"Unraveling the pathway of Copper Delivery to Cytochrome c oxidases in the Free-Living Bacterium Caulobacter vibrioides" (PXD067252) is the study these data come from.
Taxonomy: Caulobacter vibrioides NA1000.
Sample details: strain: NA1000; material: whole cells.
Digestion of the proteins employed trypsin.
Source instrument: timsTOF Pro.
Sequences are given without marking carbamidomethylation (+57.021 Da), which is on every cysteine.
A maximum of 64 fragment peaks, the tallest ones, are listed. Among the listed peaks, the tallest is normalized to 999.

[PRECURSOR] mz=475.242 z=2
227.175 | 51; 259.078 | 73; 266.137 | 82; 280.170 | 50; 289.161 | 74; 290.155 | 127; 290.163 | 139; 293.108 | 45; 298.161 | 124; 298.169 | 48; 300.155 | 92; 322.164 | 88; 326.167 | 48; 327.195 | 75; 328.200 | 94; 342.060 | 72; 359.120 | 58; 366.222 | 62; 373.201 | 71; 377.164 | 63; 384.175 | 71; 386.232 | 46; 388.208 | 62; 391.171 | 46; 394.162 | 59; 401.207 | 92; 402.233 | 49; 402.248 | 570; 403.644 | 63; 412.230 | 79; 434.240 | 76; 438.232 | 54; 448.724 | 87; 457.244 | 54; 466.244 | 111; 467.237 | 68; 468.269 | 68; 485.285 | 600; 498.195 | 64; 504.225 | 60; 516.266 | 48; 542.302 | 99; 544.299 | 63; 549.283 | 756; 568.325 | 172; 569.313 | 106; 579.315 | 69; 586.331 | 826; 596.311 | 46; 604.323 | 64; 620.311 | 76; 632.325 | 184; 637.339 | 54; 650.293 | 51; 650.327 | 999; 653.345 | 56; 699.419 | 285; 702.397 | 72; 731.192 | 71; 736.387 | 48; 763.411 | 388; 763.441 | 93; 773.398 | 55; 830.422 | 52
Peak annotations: y(3) = 289.161 | b(3) = 300.155 | y(7)-H2O++ = 373.201 | b(4) = 401.207 | y(4) = 402.248 | parent-H2O++ = 466.244 | y(5)-CH4SO = 485.285 | y(5) = 549.283 | y(6)-CH4SO = 586.331 | y(6)-H2O = 632.325 | y(6) = 650.327 | y(7)-CH4SO = 699.419 | y(7) = 763.411
Peptide candidates:
- GELTM(ox)LGGR, probability 0.99
PTMs: oxidation on M5
Chemical formula: C38H68N12O14S
Calculated monoisotopic mass: 948.4699 Da
Cleavages seen: 5 of 8
From protein: Single-stranded DNA-binding protein (ssb, Q9A894)
Residues: 109-117
Species: Caulobacter vibrioides
Measured neutral mass: 948.469 Da
Residues the ladder does not order: G1-E2, G7-R9